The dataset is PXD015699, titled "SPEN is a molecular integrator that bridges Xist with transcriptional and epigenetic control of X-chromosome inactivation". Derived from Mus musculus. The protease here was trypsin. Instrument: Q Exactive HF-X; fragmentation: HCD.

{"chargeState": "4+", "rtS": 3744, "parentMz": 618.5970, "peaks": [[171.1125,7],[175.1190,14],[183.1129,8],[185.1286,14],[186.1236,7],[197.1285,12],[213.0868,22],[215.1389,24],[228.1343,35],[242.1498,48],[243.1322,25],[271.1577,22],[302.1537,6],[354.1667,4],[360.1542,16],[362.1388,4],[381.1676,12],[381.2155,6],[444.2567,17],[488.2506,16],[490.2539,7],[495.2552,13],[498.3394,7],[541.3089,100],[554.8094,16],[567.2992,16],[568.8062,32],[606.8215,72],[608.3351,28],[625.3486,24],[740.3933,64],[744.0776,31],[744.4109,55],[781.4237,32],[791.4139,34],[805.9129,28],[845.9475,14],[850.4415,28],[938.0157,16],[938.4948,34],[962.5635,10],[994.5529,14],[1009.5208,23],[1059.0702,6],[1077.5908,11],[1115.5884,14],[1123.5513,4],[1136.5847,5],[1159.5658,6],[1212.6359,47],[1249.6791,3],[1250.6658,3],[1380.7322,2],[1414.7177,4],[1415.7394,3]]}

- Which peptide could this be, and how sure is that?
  {"LQIELGKFKAEHDQLLLNYAK": "99%"}

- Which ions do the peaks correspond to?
  381.2155: y3 +YAK
495.2552: y4 +N
608.3351: y5 +L
962.5635: y8 +QLL
1077.5908: y9 +D
1414.7177: y12 +AEH
938.0157: y16 2+
994.5529: y17 2+ +L
1059.0702: y18 2+ +E
744.0776: y19 3+ +I
242.1498: b2 +LQ
744.4109: y19 3+ isotope
Looks chimeric with: KLEEERHTLITEMVALNPDFKPPADYKPPATR, 6+, precursor 618.66. Ions: y1 175.1190, y4 444.2567, y5 541.3089, y10 1115.5884, y11 1212.6359, b10 1249.6791